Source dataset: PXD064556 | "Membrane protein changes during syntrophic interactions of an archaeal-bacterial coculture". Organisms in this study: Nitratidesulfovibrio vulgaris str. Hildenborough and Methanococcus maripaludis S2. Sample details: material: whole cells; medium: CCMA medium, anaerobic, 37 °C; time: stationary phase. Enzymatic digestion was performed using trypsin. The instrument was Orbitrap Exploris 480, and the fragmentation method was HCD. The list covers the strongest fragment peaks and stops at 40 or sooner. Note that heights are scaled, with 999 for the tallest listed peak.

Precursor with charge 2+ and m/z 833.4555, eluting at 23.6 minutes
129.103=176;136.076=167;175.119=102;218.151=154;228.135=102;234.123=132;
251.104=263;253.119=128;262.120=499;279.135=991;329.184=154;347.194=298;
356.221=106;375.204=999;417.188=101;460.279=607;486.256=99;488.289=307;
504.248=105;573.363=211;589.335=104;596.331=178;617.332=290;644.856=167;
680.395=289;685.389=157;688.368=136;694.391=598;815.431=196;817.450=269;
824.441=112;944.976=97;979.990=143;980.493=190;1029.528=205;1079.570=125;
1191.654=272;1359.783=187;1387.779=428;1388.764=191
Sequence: EVEHRKEIGLPVPY 0.60
Observed mass: 1664.896 Da
Ions assigned:
mz,ion
136.076,imm(Y)
279.135,y2
596.331,b10++
644.856,b11++
685.389,b12-H2O++
694.391,b12++
1191.654,b10
1359.783,a12
1387.779,b12